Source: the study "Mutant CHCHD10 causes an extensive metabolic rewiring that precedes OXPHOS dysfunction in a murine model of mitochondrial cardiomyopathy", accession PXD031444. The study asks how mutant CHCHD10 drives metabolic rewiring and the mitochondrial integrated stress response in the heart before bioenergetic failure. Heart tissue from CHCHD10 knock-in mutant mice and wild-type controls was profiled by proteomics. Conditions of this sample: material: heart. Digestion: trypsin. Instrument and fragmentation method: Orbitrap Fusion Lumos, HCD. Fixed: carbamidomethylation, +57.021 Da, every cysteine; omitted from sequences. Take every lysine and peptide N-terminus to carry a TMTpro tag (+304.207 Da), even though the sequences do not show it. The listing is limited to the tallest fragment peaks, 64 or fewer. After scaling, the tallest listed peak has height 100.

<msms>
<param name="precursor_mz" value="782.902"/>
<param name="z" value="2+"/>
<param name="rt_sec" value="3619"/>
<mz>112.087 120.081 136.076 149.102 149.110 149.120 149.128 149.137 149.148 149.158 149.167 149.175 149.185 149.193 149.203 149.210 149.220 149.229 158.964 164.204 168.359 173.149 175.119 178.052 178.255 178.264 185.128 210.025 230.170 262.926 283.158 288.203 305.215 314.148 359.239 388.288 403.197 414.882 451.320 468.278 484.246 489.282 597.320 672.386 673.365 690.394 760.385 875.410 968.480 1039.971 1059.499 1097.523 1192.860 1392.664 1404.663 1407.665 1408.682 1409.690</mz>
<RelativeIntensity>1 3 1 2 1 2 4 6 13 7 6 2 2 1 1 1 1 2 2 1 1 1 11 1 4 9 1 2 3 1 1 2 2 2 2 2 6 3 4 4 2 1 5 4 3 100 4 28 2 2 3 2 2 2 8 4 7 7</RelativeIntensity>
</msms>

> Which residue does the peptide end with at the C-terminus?
Arginine, i.e. R.

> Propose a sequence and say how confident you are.
YEYDPSFAIR
Confidence in the match: very high, 99%

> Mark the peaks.
112.087: immonium R-NH3; 120.081: immonium F; 136.076: immonium Y; 175.119: y1; 185.128: internal AI; 288.203: y2; 305.215: intact tag; 359.239: y3; 403.197: internal PSFA; 468.278: b1; 489.282: y4-NH3; 597.320: b2; 672.386: y6-H2O; 673.365: y6-NH3; 690.394: y6; 760.385: b3; 875.410: b4; 968.480: y8; 1059.499: b6; 1097.523: y9